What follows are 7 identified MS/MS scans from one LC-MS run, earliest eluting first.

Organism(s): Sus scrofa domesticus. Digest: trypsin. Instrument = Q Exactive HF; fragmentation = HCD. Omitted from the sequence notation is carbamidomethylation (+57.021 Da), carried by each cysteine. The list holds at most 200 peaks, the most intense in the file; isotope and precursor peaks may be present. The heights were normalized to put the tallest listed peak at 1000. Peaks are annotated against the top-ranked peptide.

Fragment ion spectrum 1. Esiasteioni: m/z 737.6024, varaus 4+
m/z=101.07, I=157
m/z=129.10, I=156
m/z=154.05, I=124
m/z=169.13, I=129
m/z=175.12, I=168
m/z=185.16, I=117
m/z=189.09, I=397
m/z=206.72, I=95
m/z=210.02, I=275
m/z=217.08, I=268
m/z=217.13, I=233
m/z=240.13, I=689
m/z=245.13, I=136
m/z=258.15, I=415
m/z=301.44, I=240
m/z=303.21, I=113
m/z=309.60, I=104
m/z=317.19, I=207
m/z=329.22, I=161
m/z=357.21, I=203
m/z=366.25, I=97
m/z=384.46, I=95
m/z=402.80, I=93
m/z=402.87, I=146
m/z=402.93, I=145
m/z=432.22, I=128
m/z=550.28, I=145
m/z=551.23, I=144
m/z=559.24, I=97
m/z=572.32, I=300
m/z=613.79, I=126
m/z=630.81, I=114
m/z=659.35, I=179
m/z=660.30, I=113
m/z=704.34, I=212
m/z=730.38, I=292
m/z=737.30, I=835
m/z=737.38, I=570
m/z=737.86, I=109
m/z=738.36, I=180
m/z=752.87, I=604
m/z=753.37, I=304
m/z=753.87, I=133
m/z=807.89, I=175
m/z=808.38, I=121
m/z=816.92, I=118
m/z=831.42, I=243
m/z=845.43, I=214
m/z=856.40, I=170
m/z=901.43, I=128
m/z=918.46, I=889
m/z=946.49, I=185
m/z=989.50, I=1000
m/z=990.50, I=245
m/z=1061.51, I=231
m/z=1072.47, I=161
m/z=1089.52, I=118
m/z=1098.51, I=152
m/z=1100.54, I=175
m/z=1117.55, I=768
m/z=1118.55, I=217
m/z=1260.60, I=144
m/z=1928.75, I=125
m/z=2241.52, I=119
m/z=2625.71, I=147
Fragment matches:
101.07,immonium Q
129.10,y1-H2O
189.09,a2
217.08,b2
258.15,y4++
303.21,y2
357.21,VKE internal
559.24,PFAQD internal
572.32,y5
630.81,y12++
660.30,PFAQDT internal
704.34,y13++
752.87,y14++
753.37,y14++ M+1
753.87,y14++ M+2
807.89,y15-H2O++
808.38,y15-NH3++
816.92,y15++
845.43,y8
856.40,b8
946.49,y9
1061.51,y10
1072.47,b10
1260.60,y12
Leading candidate: SEPVKEEGSELEQPFAQDTSSVGPDRK as its M+1 isotope
Estimated probability: 85%
Competing matches: SEPVKEEGSELEQ[Deamidated]PFAQDTSSVGPDRK, probability 5%
The extra dalton could be deamidation or an isotope peak.
PTMs: none
Precursor neutral mass: 2946.380 Da (M+1 peak)

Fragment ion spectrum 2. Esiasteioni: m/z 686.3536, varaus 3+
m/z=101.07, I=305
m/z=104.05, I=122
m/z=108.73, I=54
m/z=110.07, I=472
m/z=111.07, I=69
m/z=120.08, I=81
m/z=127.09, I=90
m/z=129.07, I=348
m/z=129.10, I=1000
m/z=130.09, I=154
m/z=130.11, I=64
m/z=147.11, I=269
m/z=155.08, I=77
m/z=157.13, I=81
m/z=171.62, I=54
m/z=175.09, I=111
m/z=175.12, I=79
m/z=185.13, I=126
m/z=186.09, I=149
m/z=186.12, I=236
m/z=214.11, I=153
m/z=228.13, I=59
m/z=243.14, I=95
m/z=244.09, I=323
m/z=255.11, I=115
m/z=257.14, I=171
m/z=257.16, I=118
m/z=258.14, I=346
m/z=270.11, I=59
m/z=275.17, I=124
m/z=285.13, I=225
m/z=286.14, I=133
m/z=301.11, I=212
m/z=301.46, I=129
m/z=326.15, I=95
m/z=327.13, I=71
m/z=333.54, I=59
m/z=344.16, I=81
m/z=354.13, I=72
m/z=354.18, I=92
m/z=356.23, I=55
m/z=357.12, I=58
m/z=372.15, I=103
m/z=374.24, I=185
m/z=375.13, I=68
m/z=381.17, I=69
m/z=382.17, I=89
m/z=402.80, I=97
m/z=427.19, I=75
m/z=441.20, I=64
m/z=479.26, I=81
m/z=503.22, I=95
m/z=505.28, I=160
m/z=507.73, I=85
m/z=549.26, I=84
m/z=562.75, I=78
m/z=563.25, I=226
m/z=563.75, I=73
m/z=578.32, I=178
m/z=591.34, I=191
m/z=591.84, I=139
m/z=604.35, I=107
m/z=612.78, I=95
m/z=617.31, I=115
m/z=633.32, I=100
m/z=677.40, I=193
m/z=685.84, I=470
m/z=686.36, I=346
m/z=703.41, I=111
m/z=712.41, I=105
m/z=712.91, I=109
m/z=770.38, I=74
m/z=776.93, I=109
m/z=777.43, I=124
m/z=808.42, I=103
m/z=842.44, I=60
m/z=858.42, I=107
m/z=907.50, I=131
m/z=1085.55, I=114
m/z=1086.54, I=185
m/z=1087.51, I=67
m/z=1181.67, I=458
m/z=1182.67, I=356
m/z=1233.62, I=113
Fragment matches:
101.07,a2
104.05,immonium M
129.07,b2
129.10,y1-H2O
130.09,y1-NH3
130.11,y1-H2O M+1
147.11,y1
186.09,b3
243.14,GGK internal
244.09,AGD internal
258.14,y2-NH3
275.17,y2
301.11,b4
344.16,a5
354.13,b5-H2O
372.15,b5
374.24,y3
375.13,GDAM internal
479.26,PGPVQ internal
505.28,y4
563.25,b13++
563.75,b13++ M+1
591.34,y11++
591.84,y11++ M+1
604.35,y5
612.78,b14++
703.41,y6
712.41,y14++
712.91,y14++ M+1
776.93,y15++
777.43,y15++ M+1
842.44,y16++
1181.67,y11
1182.67,y11 M+1
Leading candidate: GAGDAMEGGKPGPVQVVMVQK as its M+2 isotope
Estimated probability: 99%
PTMs: none
Precursor neutral mass: 2056.039 Da (M+2 peak)

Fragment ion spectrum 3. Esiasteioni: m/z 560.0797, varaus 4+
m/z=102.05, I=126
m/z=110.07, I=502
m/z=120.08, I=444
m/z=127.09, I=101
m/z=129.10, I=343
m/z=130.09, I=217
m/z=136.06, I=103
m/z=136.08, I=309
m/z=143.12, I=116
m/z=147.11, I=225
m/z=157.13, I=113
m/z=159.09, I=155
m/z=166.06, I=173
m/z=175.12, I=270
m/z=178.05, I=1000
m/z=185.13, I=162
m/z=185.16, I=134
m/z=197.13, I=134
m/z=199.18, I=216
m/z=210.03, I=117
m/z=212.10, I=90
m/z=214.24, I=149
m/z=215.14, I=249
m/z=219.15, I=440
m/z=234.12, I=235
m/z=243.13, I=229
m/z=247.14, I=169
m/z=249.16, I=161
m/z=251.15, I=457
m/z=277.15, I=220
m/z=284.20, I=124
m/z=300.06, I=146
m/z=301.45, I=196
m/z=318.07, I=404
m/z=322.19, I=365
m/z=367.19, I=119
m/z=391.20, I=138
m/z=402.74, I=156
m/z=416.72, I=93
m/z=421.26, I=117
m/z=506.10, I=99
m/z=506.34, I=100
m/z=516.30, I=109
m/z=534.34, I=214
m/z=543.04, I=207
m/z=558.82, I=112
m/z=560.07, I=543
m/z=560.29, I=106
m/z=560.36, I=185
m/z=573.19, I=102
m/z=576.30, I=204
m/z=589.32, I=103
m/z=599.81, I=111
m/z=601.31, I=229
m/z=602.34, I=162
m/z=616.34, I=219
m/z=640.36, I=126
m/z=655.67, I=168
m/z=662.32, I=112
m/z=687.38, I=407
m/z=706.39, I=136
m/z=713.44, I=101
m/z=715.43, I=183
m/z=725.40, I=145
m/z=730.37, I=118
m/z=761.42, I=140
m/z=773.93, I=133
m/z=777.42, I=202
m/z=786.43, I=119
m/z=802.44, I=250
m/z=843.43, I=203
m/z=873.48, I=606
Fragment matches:
102.05,immonium E
110.07,immonium H
129.10,y1-H2O
130.09,y1-NH3
147.11,y1
212.10,GPG internal
251.15,b2
284.20,ALV internal
322.19,b3
421.26,HALV internal
506.34,a5
516.30,y14+++
534.34,b5
602.34,y5
640.36,y11++
715.43,y6
725.40,y13++
761.42,b15++
773.93,y14++
802.44,y15++
Leading candidate: LHALVVGPGLGRDHVLLENVK as its M+1 isotope
Estimated probability: 99%
PTMs: none
Precursor neutral mass: 2236.290 Da (M+1 peak)

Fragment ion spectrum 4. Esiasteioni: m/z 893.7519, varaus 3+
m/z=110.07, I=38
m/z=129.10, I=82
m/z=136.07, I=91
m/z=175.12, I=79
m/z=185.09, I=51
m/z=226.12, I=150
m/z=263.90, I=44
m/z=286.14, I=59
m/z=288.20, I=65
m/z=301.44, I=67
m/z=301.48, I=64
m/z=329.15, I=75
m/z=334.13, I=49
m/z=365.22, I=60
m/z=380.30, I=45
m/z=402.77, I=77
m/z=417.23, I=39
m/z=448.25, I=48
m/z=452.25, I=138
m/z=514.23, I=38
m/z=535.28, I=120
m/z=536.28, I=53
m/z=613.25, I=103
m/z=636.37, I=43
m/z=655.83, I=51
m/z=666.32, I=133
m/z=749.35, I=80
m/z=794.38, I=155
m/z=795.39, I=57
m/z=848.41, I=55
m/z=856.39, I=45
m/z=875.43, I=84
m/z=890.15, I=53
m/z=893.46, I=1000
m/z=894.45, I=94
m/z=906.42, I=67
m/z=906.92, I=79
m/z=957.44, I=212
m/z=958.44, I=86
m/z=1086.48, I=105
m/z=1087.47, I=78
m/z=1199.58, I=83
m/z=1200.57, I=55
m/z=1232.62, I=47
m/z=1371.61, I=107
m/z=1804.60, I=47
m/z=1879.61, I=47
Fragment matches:
136.07,immonium Y
175.12,y1
185.09,b2-H2O
226.12,PQ internal
286.14,b3-H2O
448.25,y4
535.28,y5
613.25,PQSQGD internal
666.32,y6
749.35,b7-H2O
794.38,y7
795.39,y7 M+1
848.41,b8-H2O
906.42,y16++
906.92,y16++ M+1
957.44,y8
958.44,y8 M+1
1086.48,y9
1199.58,y10
1200.57,y10 M+1
1371.61,y12
Leading candidate: TTTYTQAVPQSQGDLEYQMSTTAR as its M+2 isotope
Estimated probability: 90%
PTMs: none
Precursor neutral mass: 2678.234 Da (M+2 peak)

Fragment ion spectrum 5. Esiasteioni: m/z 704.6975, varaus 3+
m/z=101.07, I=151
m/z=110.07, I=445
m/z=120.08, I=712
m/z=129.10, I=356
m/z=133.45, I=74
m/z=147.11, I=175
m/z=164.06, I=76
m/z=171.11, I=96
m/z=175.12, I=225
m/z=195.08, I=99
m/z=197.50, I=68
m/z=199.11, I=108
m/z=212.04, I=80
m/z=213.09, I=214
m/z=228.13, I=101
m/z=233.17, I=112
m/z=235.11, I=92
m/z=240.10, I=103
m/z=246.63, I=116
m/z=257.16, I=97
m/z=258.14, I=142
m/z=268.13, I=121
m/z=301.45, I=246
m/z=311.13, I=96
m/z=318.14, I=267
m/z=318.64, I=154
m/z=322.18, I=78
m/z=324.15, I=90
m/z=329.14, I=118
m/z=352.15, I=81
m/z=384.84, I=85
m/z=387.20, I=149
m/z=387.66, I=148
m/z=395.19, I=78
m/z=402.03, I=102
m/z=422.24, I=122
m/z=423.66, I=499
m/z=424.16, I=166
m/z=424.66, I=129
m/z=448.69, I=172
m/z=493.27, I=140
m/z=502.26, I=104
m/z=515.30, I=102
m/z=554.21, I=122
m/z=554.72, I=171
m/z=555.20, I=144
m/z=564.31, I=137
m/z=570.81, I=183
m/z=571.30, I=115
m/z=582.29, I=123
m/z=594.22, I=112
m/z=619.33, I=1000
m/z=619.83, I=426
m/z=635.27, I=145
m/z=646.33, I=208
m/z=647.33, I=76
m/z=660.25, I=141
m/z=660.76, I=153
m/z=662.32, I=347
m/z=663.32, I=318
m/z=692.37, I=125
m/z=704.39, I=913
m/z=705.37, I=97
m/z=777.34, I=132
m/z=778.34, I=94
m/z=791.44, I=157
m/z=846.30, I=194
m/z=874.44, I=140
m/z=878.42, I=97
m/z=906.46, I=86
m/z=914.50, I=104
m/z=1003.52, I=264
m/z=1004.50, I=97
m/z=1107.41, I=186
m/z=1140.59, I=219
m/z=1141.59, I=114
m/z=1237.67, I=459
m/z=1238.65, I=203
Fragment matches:
101.07,a1
120.08,immonium F
175.12,y1
240.10,b2-H2O
311.13,b3-H2O
324.15,PPE internal
329.14,b3
387.20,y3
422.24,y7++
515.30,y4
570.81,y10++
571.30,y10++ M+1
619.33,y11++
619.83,y11++ M+1
874.44,b8
914.50,y8
1140.59,y10
1141.59,y10 M+1
1237.67,y11
Leading candidate: QEAPTSFLPPEASQLKPDR as its M+1 isotope
Estimated probability: 90%
PTMs: none
Precursor neutral mass: 2111.071 Da (M+1 peak)

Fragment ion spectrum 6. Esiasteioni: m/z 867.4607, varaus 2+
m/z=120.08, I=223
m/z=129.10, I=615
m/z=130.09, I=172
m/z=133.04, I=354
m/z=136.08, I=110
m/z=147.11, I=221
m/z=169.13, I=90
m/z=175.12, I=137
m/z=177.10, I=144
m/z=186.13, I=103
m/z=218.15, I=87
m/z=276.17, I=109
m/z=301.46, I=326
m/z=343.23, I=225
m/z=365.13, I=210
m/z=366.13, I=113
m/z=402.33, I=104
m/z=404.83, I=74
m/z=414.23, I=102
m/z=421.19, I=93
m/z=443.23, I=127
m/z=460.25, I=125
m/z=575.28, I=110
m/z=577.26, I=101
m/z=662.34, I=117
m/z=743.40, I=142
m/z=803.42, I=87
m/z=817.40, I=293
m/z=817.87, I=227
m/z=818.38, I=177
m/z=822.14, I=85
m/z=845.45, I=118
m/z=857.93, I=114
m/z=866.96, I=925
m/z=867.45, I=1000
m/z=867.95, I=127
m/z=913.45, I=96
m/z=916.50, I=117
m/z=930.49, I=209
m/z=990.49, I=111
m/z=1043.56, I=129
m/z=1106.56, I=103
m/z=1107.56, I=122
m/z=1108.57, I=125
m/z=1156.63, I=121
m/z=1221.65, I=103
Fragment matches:
120.08,immonium F
129.10,y1-H2O
130.09,y1-NH3
147.11,y1
218.15,y2
276.17,b2
443.23,y4-NH3
460.25,y4
575.28,y5
577.26,b5
803.42,b7
817.40,y7
866.96,parent++
913.45,y8-NH3
916.50,b8
930.49,y8
1043.56,y9
1156.63,y10
Leading candidate: KFGEDLLLLEDQNAK as its M+1 isotope
Estimated probability: 99%
PTMs: none
Precursor neutral mass: 1732.907 Da (M+1 peak)

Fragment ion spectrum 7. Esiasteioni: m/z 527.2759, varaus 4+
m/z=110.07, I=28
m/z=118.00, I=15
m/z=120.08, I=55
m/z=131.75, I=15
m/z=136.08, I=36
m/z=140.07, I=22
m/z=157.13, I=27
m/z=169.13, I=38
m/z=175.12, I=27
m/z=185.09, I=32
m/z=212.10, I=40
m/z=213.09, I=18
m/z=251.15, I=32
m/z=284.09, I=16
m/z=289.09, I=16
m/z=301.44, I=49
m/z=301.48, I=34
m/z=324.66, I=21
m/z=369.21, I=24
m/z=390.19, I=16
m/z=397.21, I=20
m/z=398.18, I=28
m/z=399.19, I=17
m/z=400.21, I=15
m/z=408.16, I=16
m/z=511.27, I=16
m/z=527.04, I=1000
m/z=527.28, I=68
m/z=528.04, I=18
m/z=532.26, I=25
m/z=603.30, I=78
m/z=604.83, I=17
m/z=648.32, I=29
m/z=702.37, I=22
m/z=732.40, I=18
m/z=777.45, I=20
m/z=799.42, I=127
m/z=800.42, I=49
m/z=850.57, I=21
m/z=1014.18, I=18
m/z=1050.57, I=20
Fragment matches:
110.07,immonium H
136.08,immonium Y
175.12,y1
213.09,b2-H2O
397.21,b4-H2O
398.18,PNW internal
400.21,y7++
532.26,y4
603.30,y5
648.32,PNWLH internal
702.37,y6
799.42,y7
800.42,y7 M+1
Leading candidate: ETALMPNWLHLPVAYHGR as its M+1 isotope
Estimated probability: 90%
PTMs: none
Precursor neutral mass: 2105.074 Da (M+1 peak)